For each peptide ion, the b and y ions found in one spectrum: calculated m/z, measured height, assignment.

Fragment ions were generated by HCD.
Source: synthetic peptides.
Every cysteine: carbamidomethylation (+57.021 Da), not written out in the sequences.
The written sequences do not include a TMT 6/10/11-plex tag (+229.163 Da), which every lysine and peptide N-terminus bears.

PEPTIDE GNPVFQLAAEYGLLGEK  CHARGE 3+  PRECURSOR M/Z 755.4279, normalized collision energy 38
[376.2757,34] (y1);
[401.2346,14] (b2);
[498.2874,3] (b3);
[505.3183,20] (y2);
[562.3398,100] (y3);
[597.3558,55] (b4);
[675.4238,36] (y4);
[744.4242,23] (b5);
[788.5079,9] (y5);
[845.5294,25] (y6);
[872.4828,47] (b6);
[985.5668,15] (b7);
[1008.5927,12] (y7);
[1056.6040,17] (b8);
[1127.6411,10] (b9);
[1137.6353,5] (y8);
[1208.6724,5] (y9);
[1256.6836,9] (b10);
[1279.7096,2] (y10);
[1476.7684,4] (b12)

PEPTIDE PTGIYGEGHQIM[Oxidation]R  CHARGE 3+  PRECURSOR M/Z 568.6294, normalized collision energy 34
[175.1190,26] (y1);
[322.1544,6] (y2);
[350.6816,25] (y5++);
[379.1923,23] (y6++);
[428.2707,6] (b2);
[435.2384,14] (y3);
[443.7136,4] (y7++);
[472.2244,10] (y8++);
[485.2921,58] (b3);
[553.7560,12] (y9++);
[563.2970,51] (y4);
[571.2956,19] (b9++);
[598.3762,100] (b4);
[635.3249,29] (b10++);
[691.8669,7] (b11++);
[700.3559,10] (y5);
[757.3774,13] (y6);
[761.4395,20] (b5);
[765.3846,6] (b12++);
[818.4610,25] (b6);
[886.4200,3] (y7);
[943.4414,10] (y8);
[947.5035,19] (b7);
[1004.5250,25] (b8);
[1106.5048,3] (y9);
[1141.5840,1] (b9)

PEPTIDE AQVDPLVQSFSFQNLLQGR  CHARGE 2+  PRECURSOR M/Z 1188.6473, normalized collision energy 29
[175.1190,2] (y1);
[232.1404,3] (y2);
[301.2073,8] (b1);
[360.1990,4] (y3);
[429.2659,14] (b2);
[473.2831,3] (y4);
[528.3343,13] (b3);
[586.3671,2] (y5);
[643.3613,100] (b4);
[700.4100,3] (y6);
[740.4140,1] (b5);
[828.4686,2] (y7);
[853.4981,8] (b6);
[867.4703,1] (y15++);
[952.5665,14] (b7);
[975.5370,2] (y8);
[1062.5691,5] (y9);
[1080.6251,6] (b8);
[1167.6571,3] (b9);
[1209.6375,4] (y10);
[1296.6696,10] (y11);
[1314.7255,3] (b10);
[1401.7576,2] (b11);
[1424.7281,14] (y12);
[1523.7965,6] (y13);
[1548.8259,1] (b12);
[1636.8806,1] (y14);
[1676.8845,2] (b13);
[1733.9333,64] (y15);
[1790.9275,1] (b14);
[1848.9603,8] (y16);
[1904.0115,1] (b15);
[1948.0287,3] (y17)

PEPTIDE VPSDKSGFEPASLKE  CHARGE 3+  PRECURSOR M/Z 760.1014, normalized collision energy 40
[329.2386,100] (b1);
[426.2914,1] (b2);
[493.3078,2] (b5++);
[505.3183,19] (y2);
[513.3234,1] (b3);
[536.8238,2] (b6++);
[565.3345,4] (b7++);
[618.4024,7] (y3);
[628.3503,14] (b4);
[638.8687,3] (b8++);
[703.3900,7] (b9++);
[705.4344,11] (y4);
[751.9164,1] (b10++);
[776.4716,4] (y5);
[787.4349,1] (b11++);
[825.9770,5] (y11++);
[830.9510,1] (b12++);
[873.5243,24] (y6);
[975.5328,8] (y14++);
[1002.5669,3] (y7);
[1206.6567,1] (y9)

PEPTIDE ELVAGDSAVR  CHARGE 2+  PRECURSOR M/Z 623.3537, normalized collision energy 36
[175.1190,43] (y1);
[274.1874,3] (y2);
[345.2245,3] (y3);
[359.2128,41] (b1);
[432.2565,100] (y4);
[472.2969,30] (b2);
[547.2834,2] (y5);
[571.3653,36] (b3);
[604.3049,10] (y6);
[642.4024,19] (b4);
[675.3420,20] (y7);
[699.4238,9] (b5);
[774.4105,18] (y8);
[814.4508,64] (b6);
[887.4945,30] (y9);
[901.4828,19] (b7);
[972.5200,28] (b8);
[1071.5884,12] (b9)

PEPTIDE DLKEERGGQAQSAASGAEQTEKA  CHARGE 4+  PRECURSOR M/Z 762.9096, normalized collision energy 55
[345.1971,100] (b1);
[408.2732,21] (b3++);
[429.5871,3] (b7+++);
[447.3128,88] (y2);
[448.5943,5] (b8+++);
[458.2812,25] (b2);
[472.7945,19] (b4++);
[491.2805,8] (b9+++);
[514.9595,7] (b10+++);
[537.3158,19] (b5++);
[557.6457,23] (b11+++);
[576.3555,39] (y3);
[586.6564,8] (b12+++);
[610.3354,4] (b13+++);
[615.3663,5] (b6++);
[643.8771,7] (b7++);
[672.3878,25] (b8++);
[677.4031,26] (y4);
[736.4171,17] (b9++);
[771.9357,10] (b10++);
[805.4617,7] (y5);
[815.5391,6] (b3);
[835.9650,9] (b11++);
[879.4810,6] (b12++);
[944.5817,6] (b4)

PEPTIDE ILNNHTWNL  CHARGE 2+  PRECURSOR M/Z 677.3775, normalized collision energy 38
[132.1019,1] (y1);
[246.1448,9] (y2);
[343.2543,20] (b1);
[411.2452,52] (b5++);
[432.2242,2] (y3);
[456.3383,17] (b2);
[461.7690,63] (b6++);
[554.8087,5] (b7++);
[570.3813,31] (b3);
[611.8301,8] (b8++);
[670.3307,2] (y5);
[684.4242,100] (b4);
[821.4831,19] (b5);
[922.5308,6] (b6)

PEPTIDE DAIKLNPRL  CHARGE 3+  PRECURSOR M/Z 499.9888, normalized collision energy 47
[132.1019,3] (y1);
[288.2030,2] (y2);
[345.1971,60] (b1);
[385.2558,28] (y3);
[416.2343,72] (b2);
[443.7917,100] (b4++);
[485.3240,6] (y6++);
[499.2987,17] (y4);
[500.3338,22] (b5++);
[529.3184,40] (b3);
[557.3552,27] (b6++);
[577.3846,6] (y8++);
[612.3828,8] (y5);
[886.5762,6] (b4)